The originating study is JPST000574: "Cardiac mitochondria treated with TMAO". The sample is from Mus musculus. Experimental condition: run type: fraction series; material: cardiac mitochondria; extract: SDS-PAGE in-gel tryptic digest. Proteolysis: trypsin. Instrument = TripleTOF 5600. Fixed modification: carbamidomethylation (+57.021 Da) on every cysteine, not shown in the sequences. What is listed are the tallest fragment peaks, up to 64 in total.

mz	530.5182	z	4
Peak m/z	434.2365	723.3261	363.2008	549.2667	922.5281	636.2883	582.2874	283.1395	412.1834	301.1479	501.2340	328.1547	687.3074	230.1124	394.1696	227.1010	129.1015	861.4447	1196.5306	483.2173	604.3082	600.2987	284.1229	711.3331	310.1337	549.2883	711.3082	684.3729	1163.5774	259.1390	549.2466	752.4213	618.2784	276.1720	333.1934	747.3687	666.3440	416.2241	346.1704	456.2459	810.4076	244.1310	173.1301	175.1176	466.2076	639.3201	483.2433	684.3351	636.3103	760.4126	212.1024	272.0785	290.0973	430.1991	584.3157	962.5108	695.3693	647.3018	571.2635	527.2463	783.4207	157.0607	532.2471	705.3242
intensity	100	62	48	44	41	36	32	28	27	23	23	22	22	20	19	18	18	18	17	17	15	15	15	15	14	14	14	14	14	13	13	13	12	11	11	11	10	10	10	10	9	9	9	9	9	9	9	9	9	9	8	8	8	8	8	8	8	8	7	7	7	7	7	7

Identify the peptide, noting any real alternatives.
EATQAVLDKPETLSSDASTR, probability 0.99

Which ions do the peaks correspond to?
175.1176 is y1, 212.1024 is int TQ-H2O, 227.1010 is int PE, 230.1124 is int TQ, 244.1310 is int DK, 259.1390 is y2-NH3, 276.1720 is y2, 283.1395 is int ATQ-H2O, 284.1229 is b3-H2O, 290.0973 is int SSD, 301.1479 is int ATQ, 310.1337 is y6-NH3²⁺, 328.1547 is int PET, 346.1704 is y3-NH3, 363.2008 is y3, 412.1834 is b4-H2O, 416.2241 is y4-H2O, 430.1991 is b4, 434.2365 is y4, 456.2459 is int KPET, 483.2173 is b5-H2O, 501.2340 is b5, 532.2471 is y5-NH3, 549.2667 is y5, 582.2874 is y11²⁺, 600.2987 is b6, 618.2784 is y6-H2O, 636.2883 is y6, 695.3693 is b7-H2O, 705.3242 is y7-H2O, 723.3261 is y7, 760.4126 is y14²⁺, 810.4076 is b8-H2O, 1163.5774 is y11